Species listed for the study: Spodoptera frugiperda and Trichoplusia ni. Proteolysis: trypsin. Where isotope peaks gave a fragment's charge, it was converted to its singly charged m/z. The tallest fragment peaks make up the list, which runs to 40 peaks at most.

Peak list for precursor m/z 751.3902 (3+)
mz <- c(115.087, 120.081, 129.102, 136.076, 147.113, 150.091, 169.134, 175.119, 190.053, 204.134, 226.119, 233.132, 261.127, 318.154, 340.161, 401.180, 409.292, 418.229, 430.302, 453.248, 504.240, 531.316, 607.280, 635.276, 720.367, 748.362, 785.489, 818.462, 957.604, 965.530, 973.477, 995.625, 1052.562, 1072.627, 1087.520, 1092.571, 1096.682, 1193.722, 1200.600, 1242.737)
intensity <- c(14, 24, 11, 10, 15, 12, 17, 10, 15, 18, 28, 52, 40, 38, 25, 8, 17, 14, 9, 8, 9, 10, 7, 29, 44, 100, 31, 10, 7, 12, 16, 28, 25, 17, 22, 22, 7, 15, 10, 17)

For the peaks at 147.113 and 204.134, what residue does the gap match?
The difference is 57.021, which corresponds to glycine (G), residue mass 57.021.

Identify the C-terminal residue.
The residue is lysine (K).

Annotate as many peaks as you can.
147.113 y1; 204.134 y2; 418.229 y4; 531.316 y5; 818.462 y8; 965.530 y9; 1052.562 y10; 401.180 b3; 635.276 b5; 748.362 b6; 973.477 b8; 1087.520 b9; 1200.600 b10; 129.102 y1-H2O; 607.280 a5; 720.367 a6; 340.161 internal-PQN; 453.248 internal-LPQN; 120.081 imm. F

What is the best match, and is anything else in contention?
REDSFLPQNLSFSSLLVDGK
Confidence: 99%

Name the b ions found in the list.
b3, b5, b6, b8, b9 and b10.

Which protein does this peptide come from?
PHD finger protein 14 isoform X1 (LOC118268447, A0A9R0F4J1, Spodoptera frugiperda), residues 769 to 788 (not unique: other genes encoding it, 1).

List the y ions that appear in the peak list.
y1, y2, y4, y5, y8, y9 and y10.

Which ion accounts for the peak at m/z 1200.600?
The signal at m/z 1200.600 corresponds to b10, namely the first 10 residues (REDSFLPQNL), charge 1+.